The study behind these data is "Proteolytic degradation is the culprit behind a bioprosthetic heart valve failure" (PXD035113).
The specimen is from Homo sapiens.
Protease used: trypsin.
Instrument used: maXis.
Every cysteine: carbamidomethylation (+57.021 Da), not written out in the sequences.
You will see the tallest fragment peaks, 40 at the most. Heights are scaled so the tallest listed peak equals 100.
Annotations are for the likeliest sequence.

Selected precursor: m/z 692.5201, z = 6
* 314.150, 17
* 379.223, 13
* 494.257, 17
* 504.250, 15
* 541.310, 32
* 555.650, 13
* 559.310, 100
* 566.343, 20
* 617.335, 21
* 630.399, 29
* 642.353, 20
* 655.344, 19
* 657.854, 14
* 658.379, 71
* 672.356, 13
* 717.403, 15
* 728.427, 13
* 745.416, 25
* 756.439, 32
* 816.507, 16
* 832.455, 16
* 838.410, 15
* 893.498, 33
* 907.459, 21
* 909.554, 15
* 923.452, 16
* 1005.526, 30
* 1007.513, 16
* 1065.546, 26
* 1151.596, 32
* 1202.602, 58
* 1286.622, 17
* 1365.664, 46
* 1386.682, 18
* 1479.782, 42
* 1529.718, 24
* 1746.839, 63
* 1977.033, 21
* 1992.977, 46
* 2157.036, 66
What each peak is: y7+ at 756.439, y8+ +H at 893.498, y10+ +GD at 1065.546, y11+ +H at 1202.602, y12+ +Y at 1365.664, y14++ +FY at 838.410, y15+ +A at 1746.839, y16++ +V at 923.452, y17+ +F at 1992.977, b5+ at 559.310, b6+ +V at 658.379, b7+ +S at 745.416, b13+ at 1479.782, b15++ +LA at 832.455, y6-NH3+ at 642.353, b5-H2O+ at 541.310, b18-H2O+ at 1977.033, a6+ at 630.399
Assignment: RTLTSVSVFVDHHLAPSFYFVAFYYHGDHPVANSLR
How sure: very likely
Lower-ranked matches: -
Modified residues: none
Chemical formula: C195H277N51O51
Monoisotopic mass: 4149.0650 Da
Mass error: +2.9 ppm
Share of listed intensity explained: 61%
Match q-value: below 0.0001
Observed mass: 4149.077 Da
Residues the ladder does not order: R1-S5, V8-H13, L14-A15, P16-Y19, F23-Y24, G27-D28, P30-R36